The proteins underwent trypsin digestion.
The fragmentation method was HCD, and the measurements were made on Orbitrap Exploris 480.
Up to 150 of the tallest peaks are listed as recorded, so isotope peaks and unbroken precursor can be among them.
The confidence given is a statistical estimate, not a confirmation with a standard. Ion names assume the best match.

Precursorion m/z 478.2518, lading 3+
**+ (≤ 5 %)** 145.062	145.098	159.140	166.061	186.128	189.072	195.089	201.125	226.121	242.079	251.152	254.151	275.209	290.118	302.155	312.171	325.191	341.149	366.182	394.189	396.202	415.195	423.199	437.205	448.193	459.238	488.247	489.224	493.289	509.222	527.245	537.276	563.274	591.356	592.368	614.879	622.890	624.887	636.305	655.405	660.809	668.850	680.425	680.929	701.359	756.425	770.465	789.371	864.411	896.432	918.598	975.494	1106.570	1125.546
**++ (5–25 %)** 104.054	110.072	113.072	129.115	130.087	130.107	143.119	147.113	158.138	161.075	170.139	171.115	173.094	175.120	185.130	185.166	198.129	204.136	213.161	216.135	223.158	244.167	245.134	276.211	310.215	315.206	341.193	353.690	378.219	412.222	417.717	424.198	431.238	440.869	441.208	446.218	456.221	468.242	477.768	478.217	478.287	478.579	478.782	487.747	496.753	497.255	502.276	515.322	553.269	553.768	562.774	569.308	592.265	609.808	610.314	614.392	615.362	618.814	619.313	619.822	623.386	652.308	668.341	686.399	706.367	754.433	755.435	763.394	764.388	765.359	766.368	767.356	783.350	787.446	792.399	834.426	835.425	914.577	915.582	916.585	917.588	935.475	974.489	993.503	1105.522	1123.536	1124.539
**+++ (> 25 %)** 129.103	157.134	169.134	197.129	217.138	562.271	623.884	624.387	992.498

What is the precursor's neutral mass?
Take the m/z, subtract 1.00728, multiply what remains by 3, and you get 1431.734 Da.

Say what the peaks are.
ion	m/z
y1 +K	147.113
y2 +G	204.136
y3 +H	341.193
y4 +D	456.221
y5 +I	569.308
y6 +H	706.367
y6 2+	353.690
y7 +G	763.394
y8 +A	834.426
y8 2+	417.717
y9 +T	935.475
y9 2+	468.242
y10 +G	992.498
y10 2+	496.753
y11 +M	1123.536
y11 2+	562.271
y12 2+ +I	618.814
y13 2+ +V	668.341
b2 +PV	197.129
b3 +I	310.215
y1-H2O	129.103
y1-NH3	130.087
y9-H2O 2+	459.238
y10-H2O	974.489
y10-H2O 2+	487.747
y11-H2O	1105.522
y11-H2O 2+	553.269
y12-H2O 2+	609.808
a2	169.134
int. TA-CO	145.098
int. MG-CO	161.075
int. TA	173.094
int. VI-CO	185.166
int. MG	189.072
int. GH	195.089
int. VI	213.161
int. IM-CO	217.138
int. HI-CO	223.158
int. IM	245.134
int. HI	251.152
int. MGT	290.118
int. IMG	302.155
int. GHID	423.199
imm. M	104.054
imm. H	110.072
y1-H2O 13C	130.107
a2 13C	170.139
y10-H2O 2+ 13C	488.247
y10 2+ 13C	497.255
y11-H2O 2+ 13C	553.768
y11 2+ 13C	562.774
y11 2+ 13C2	563.274
y12-H2O 2+ 13C	610.314
y12 2+ 13C	619.313
y8 13C	835.425
y10-H2O 13C	975.494
y10 13C	993.503
y11 13C	1124.539
y11 13C2	1125.546

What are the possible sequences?
PVIMGTAGHIDHGK - high, 99%